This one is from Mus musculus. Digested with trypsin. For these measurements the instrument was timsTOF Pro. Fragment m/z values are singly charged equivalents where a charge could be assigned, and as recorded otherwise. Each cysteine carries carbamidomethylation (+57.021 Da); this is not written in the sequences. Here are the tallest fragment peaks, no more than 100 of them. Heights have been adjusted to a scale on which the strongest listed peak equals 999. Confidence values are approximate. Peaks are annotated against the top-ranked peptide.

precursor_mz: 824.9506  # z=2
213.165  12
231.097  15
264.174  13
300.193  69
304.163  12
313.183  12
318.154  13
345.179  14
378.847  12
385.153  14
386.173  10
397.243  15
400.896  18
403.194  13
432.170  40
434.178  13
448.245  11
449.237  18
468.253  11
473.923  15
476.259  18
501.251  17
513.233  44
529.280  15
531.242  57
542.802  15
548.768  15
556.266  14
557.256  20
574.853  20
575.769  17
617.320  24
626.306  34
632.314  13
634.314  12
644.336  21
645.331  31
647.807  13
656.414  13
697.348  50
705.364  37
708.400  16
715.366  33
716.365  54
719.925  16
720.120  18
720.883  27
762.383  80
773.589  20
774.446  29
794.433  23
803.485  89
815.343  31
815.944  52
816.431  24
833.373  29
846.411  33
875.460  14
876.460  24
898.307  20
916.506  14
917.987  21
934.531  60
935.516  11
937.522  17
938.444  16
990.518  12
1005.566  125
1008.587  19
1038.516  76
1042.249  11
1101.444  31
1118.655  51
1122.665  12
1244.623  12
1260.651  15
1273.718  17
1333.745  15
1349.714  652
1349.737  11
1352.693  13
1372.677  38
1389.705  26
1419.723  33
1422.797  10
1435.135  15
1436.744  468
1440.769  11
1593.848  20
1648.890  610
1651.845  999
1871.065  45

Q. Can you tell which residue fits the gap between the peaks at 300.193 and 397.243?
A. Peak-to-peak difference 97.050; matches proline (P), residue mass 97.053.

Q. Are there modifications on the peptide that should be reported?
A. Yes, it carries hydroxyisobutyrylation on K5.

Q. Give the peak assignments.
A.
mz,ion
300.193,b3
397.243,b4
448.245,y4
634.314,y5
705.364,y6
762.383,y7
774.446,b6
815.944,prec-H2O 2+
816.431,prec-NH3 2+
875.460,y8
1038.516,y9
1349.714,y11
1419.723,y12-NH3
1436.744,y12
1648.890,prec

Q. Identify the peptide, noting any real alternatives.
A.
- VLSPK[+86.0368]YLGAWATEK - very likely, 90%